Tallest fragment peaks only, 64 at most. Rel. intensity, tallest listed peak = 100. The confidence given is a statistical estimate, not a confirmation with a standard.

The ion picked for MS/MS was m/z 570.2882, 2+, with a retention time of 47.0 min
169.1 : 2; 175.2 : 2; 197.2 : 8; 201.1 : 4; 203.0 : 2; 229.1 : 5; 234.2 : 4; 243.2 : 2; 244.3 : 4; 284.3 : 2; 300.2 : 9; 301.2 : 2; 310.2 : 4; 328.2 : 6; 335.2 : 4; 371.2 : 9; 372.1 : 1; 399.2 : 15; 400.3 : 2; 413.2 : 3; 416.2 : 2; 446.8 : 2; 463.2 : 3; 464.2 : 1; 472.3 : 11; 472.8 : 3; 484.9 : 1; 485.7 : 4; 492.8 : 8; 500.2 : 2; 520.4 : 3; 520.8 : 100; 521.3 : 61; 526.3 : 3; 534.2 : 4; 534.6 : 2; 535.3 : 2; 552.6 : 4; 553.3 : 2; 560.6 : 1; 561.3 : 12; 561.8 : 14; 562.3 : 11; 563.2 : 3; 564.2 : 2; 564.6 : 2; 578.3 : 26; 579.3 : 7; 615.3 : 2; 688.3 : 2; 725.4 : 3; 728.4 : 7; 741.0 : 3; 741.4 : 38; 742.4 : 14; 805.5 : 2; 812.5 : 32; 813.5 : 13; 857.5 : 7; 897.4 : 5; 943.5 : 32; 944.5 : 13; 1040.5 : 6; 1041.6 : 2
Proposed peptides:
- VPMAYGSVTSK - 0.99
Formula: C50H82N12O16S | Theoretical neutral mass: 1138.5692 Da | Precursor error: -6.5 ppm | Share of listed intensity explained: 74% | Bonds covered: 8 of 10 | Protein: Uncharacterized protein (AB1Y20_020148, A0AB34JX50) | Position in protein: 47-57 | Species: Prymnesium parvum | Neutral mass: 1138.562 Da | Order taken from the database: S7-V8, S10-K11
Assigned peaks:
* 234.2 = y2
* 335.2 = y3
* 521.3 = y5
* 578.3 = y6
* 741.4 = y7
* 812.5 = y8
* 943.5 = y9
* 472.3 = y9(2+)
* 1040.5 = y10
* 520.8 = y10(2+)
* 197.2 = b2
* 328.2 = b3
* 399.2 = b4
* 416.2 = y4-H2O
* 310.2 = b3-H2O
* 169.1 = a2
* 300.2 = a3
* 371.2 = a4 or y7(2+)
* 400.3 = b4 M+1
* 579.3 = y6 M+1
* 742.4 = y7 M+1
* 813.5 = y8 M+1
* 944.5 = y9 M+1
* 1041.6 = y10 M+1

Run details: Source organism: Prymnesium parvum. Recorded for this sample: strain: 12B1; material: lyophilized cell pellet; extract: tryptic peptides (urea/SDS lysate). The protein sample was treated with trypsin for digestion. Fragmentation by CID; spectra measured on Orbitrap Fusion. MS2 resolution: low (0.5 m/z tolerance).